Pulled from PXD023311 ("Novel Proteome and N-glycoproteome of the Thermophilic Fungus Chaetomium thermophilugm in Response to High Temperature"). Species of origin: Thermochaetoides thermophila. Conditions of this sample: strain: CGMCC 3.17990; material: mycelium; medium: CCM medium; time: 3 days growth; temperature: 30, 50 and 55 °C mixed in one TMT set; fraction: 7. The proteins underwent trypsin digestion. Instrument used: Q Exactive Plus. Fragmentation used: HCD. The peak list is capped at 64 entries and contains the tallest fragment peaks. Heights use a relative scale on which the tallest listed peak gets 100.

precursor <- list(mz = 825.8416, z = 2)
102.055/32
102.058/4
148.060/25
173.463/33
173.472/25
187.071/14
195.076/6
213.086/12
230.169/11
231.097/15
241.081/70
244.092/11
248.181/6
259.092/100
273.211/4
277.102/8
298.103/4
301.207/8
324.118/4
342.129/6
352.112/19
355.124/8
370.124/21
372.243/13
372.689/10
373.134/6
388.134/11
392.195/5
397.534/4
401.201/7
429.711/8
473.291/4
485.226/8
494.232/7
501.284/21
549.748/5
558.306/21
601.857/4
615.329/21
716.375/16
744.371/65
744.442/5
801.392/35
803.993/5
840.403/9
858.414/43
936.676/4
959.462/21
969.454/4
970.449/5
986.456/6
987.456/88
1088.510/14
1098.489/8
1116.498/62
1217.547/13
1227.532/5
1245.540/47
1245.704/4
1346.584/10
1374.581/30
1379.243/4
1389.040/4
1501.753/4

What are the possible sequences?
[TMT6plex]-AAEGGEGGEEEEEE
Assignment confidence: firm

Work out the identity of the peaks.
102.055: E immonium; 148.060: y_1; 187.071: int. EG; 230.169: whole tag; 244.092: int. EGG; 259.092: y_2-H2O; 273.211: a_1; 277.102: y_2; 301.207: b_1; 372.243: b_2; 373.134: int. EGGE; 388.134: y_3-H2O; 473.291: a_3; 501.284: b_3; 558.306: b_4; 615.329: b_5; 716.375: a_6; 744.371: b_6; 801.392: b_7; 840.403: b_8-H2O; 858.414: b_8; 959.462: a_9; 987.456: b_9; 1088.510: a_10; 1098.489: b_10-H2O; 1116.498: b_10; 1217.547: a_11; 1227.532: b_11-H2O; 1245.540: b_11; 1346.584: a_12; 1374.581: b_12